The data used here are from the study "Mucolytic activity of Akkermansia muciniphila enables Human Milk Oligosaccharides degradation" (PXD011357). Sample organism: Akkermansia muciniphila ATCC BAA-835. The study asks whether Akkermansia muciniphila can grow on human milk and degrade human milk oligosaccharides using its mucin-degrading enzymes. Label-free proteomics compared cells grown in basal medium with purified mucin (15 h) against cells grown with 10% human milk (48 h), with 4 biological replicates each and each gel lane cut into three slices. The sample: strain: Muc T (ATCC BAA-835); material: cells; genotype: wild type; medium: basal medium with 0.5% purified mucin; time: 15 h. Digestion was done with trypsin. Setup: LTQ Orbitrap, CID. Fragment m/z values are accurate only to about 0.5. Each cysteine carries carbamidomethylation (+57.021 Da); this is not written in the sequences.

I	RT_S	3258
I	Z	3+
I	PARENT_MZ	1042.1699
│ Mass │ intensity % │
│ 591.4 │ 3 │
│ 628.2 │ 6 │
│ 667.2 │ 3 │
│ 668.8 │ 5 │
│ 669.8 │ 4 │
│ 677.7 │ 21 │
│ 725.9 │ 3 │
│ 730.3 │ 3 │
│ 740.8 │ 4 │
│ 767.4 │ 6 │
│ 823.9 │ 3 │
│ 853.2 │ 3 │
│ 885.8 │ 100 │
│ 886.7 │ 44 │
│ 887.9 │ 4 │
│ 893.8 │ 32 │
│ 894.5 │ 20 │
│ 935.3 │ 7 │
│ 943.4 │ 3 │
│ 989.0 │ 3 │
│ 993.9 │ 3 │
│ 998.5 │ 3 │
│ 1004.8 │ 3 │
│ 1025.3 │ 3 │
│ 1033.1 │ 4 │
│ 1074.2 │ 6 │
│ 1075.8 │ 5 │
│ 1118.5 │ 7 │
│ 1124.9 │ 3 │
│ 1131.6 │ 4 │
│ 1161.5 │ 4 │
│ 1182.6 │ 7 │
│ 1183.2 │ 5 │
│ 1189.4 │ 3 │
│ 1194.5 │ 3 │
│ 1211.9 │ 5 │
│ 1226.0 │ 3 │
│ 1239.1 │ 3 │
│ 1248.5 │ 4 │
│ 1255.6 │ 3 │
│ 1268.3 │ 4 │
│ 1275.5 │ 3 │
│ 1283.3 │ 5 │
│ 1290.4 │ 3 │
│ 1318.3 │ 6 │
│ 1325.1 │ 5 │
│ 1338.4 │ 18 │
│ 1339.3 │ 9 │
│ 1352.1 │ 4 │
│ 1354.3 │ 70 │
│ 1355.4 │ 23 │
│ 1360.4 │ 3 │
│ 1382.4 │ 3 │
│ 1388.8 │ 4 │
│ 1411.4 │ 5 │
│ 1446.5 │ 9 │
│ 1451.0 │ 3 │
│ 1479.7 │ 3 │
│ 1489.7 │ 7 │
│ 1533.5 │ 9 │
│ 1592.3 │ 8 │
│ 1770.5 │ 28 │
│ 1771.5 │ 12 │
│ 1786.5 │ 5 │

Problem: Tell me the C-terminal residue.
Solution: Lysine (K)

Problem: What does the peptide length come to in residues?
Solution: Peptide length = 30 residues.

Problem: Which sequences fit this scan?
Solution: KATDCNASM[+15.9949]IFVPPPFAADAIMEAADAGVK
Confidence in the match: 98%
Runners-up: none close

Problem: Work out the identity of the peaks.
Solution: 885.8 y(18)^2+, 1354.3 b(12), 1770.5 y(18), 1355.4 b(12) iso1, 677.7 b(12)^2+, 1771.5 y(18) iso1, 935.3 y(19)^2+, 628.2 b(11)^2+, 1318.3 b(25)^2+, 1411.4 b(27)^2+, 1479.7 y(15), 1025.3 b(19)^2+

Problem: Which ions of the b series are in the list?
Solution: b11, b12, b19, b25 and b27.

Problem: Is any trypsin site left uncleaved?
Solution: No cut occurred after K1, so the count is 1.

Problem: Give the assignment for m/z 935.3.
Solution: Identity of m/z 935.3: y(19)^2+ - the last 19 residues (VPPPFAADAIMEAADAGVK), charge 2+.

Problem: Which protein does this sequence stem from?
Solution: Succinate--CoA ligase [ADP-forming] subunit alpha (sucD, B2UMH4), residues 63 to 92.